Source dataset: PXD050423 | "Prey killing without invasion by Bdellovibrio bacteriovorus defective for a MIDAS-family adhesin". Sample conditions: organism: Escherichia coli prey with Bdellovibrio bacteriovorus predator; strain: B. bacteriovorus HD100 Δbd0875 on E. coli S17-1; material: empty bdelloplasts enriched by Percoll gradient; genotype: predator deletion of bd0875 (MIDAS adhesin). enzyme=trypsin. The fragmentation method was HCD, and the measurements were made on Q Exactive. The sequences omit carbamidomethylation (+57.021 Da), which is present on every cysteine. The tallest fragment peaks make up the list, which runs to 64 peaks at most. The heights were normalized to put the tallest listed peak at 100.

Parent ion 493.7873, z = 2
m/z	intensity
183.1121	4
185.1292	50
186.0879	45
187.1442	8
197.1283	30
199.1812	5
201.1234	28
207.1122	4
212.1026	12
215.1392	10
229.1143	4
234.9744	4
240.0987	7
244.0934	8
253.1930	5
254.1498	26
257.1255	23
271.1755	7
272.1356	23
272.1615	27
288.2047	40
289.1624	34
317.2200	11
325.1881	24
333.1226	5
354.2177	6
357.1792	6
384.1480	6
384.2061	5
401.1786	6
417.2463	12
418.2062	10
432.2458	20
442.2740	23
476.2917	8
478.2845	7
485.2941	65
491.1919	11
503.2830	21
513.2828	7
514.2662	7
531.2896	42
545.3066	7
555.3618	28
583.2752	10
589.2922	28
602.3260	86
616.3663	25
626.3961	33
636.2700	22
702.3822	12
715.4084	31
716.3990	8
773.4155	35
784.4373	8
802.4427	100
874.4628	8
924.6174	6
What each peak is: {"b2": 185.1292, "b3-H2O": 254.1498, "y2-NH3": 272.1356, "b3": 272.1615, "y2": 289.1624, "internal IEN": 357.1792, "y3-NH3": 401.1786, "y3": 418.2062, "y4-H2O": 513.2828, "y4-NH3": 514.2662, "y4": 531.2896, "y5": 602.3260, "y6": 715.4084, "y7-H2O": 784.4373, "y7": 802.4427}
Rank 1: ALSLAIENR (very strong)
Molecular formula: C42H75N13O14; Precursor mass error: +4.5 ppm; Bonds covered: 6 of 8; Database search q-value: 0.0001; Neutral mass: 985.560 Da
Probable co-eluting peptide: LTALGDELR (2+), giving b2 215.1392, y2 288.2047, y3 417.2463, y5 589.2922, y6 702.3822, y7 773.4155, y8 874.4628